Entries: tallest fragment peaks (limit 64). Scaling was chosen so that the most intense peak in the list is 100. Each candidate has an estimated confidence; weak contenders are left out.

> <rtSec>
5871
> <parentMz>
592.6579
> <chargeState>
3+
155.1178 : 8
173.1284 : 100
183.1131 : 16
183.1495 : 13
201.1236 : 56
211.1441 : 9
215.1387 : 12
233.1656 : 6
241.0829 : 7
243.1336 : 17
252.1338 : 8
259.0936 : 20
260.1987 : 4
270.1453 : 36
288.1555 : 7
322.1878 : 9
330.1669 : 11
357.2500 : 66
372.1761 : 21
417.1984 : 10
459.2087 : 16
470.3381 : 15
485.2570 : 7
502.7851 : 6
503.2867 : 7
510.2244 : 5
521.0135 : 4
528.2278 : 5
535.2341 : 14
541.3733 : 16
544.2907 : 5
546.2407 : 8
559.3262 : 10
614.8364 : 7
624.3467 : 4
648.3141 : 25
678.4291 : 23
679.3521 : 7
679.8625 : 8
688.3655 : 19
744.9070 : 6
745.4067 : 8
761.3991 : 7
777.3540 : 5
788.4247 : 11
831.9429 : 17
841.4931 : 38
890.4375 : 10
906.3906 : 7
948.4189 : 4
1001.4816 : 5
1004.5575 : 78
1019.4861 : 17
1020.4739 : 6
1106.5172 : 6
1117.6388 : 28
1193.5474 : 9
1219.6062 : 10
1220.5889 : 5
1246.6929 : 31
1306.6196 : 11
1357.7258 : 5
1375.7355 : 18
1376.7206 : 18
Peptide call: ISSLEEIYYHALPIK [0.99]
PTMs: none | Elemental formula: C84H130N18O24 | Protein match: Small ribosomal subunit protein uS5 (RvY_00579-1, A0A1D1UE73) | Position in protein: 69-83 | Protein's organism: Ramazzottius varieornatus | Measured neutral mass: 1774.952 Da | Stretches of unproven order: I14-K15
Assigned peaks:
| m/z | ion |
|---|---|
| 173.1284 | a2+ |
| 1004.5575 | y8+ |
| 357.2500 | y3+ |
| 201.1236 | b2+ |
| 841.4931 | y7+ |
| 270.1453 | b3-H2O+ |
| 1246.6929 | y10+ |
| 1117.6388 | y9+ |
| 678.4291 | y6+ |
| 372.1761 | internal LEE |
| 259.0936 | internal EE |
| 688.3655 | y11++ |
| 1375.7355 | y11+ |
| 243.1336 | internal LE |
| 831.9429 | y14++ |
| 183.1131 | b2-H2O+ |
| 541.3733 | y5+ |
| 459.2087 | internal SLEE |
| 470.3381 | y4+ |
| 535.2341 | internal YYHA |
| 183.1495 | internal LP-CO |
| 215.1387 | internal LE-CO |
| 1306.6196 | b11+ |
| 330.1669 | internal SLE |
| 788.4247 | y13++ |
| 417.1984 | internal SSLE |
| 559.3262 | y9++ |
| 211.1441 | internal LP |
| 322.1878 | internal HAL |
| 679.8625 | y11-NH3++ |
| 745.4067 | y12++ 13C |
| 679.3521 | y11-H2O++ |
| 241.0829 | internal EE-H2O |
| 503.2867 | y8++ 13C |
| 288.1555 | b3+ |
| 614.8364 | y10-H2O++ |
| 744.9070 | y12++ |
| 502.7851 | y8++ |
| 1357.7258 | y11-H2O+ |
| 260.1987 | y2+ |

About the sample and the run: Species listed for the study: Ramazzottius varieornatus and Hypsibius exemplaris. Recorded for this sample: material: storage cells; treatment: starved 48 h. Digestion of the proteins employed trypsin. Peptides were fragmented with HCD and the spectra were recorded on Orbitrap Exploris 480.